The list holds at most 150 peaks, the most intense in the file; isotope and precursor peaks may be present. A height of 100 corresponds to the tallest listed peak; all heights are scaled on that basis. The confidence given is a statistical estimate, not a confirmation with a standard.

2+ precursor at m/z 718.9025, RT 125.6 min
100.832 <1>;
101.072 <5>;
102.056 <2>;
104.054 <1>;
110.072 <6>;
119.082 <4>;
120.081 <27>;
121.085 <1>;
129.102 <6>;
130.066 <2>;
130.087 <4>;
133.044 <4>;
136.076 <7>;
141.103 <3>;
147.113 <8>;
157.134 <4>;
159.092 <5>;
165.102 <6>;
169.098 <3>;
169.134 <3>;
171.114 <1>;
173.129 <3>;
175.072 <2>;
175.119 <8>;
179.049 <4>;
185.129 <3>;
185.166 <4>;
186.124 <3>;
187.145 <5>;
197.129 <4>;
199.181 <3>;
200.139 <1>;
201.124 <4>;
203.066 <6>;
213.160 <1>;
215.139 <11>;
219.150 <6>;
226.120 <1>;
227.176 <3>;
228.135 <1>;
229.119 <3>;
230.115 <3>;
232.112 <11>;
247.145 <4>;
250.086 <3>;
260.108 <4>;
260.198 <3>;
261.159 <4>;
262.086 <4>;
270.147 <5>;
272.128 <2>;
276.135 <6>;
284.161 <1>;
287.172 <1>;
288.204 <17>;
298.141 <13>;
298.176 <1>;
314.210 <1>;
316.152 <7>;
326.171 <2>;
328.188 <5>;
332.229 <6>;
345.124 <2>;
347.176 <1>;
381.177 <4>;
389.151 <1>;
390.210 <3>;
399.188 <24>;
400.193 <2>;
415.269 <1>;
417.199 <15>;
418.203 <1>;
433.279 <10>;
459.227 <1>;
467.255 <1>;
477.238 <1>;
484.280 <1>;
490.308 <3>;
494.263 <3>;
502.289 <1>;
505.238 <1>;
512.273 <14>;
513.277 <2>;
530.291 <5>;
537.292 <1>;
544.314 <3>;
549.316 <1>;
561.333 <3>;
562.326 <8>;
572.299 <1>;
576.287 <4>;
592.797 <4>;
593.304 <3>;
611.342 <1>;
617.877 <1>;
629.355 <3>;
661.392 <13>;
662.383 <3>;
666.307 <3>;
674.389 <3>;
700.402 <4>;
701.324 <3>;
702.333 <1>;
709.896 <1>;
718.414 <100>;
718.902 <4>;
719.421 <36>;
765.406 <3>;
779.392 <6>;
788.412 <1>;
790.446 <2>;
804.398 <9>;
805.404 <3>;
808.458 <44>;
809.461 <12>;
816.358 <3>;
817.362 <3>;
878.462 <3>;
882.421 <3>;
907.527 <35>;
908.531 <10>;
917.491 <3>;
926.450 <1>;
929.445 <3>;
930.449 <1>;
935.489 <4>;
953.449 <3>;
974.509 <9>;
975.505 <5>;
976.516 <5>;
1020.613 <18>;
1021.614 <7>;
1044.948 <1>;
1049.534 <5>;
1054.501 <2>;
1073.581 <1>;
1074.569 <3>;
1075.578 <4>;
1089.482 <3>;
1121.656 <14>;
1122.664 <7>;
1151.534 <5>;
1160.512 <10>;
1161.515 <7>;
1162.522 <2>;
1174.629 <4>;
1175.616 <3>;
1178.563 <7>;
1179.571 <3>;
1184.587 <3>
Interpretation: DSLTLVFVETK[+57.0215]K
Confidence: 0.90
PTMs: carbamidomethylation on K11; Molecular formula: C65H109N15O21; Calculated monoisotopic mass: 1435.7922 Da; Mass error: -1.3 ppm; Cleavages seen: 10 of 11; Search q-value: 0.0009; Observed mass: 1435.790 Da
Peak assignments: y(6) (808.458); y(7) (907.527); F immonium (120.081); b(4)-H2O (399.188); y(8) (1020.613); b(4) (417.199); y(9) (1121.656); b(5)-H2O (512.273); b(3)-H2O (298.141); y(5) (661.392); y(6)+i (809.461); internal LT (215.139); y(7)+i (908.531); y(3) (433.279); y(4) (562.326); y(1) (147.113); y(9)+i (1122.664); y(8)+i (1021.614); b(3) (316.152); internal VF-CO (219.150); b(2) (203.066); y(1)-H2O (129.102); y(2) (332.229); internal LT-CO (187.145); b(5) (530.291); p²⁺ (718.902); internal LT-H2O (197.129); internal SL (201.124); internal VF (247.145); internal LV-CO (185.166); y(1)-NH3 (130.087); internal SL-CO (173.129); y(9)²⁺ (561.333); b(6) (629.355); y(4)-H2O (544.314); internal VE (229.119); y(6)-H2O (790.446); b(5)-H2O+i (513.277); b(4)-H2O+i (400.193); a(2) (175.072); E immonium (102.056); internal LV (213.160); b(6)-H2O (611.342); p-H2O²⁺ (709.896); F immonium+i (121.085); y(8)-NH3²⁺ (502.289); y(10)²⁺ (617.877); internal TLV (314.210); internal TK[+57.0215] (287.172); y(3)-H2O (415.269); internal FVET (477.238); b(4)+i (418.203)

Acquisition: Conditions of this sample: organism: Gallus gallus; fraction: high-pH fraction 7. Protein cleavage by trypsin. Spectra were recorded on Q Exactive using HCD fragmentation.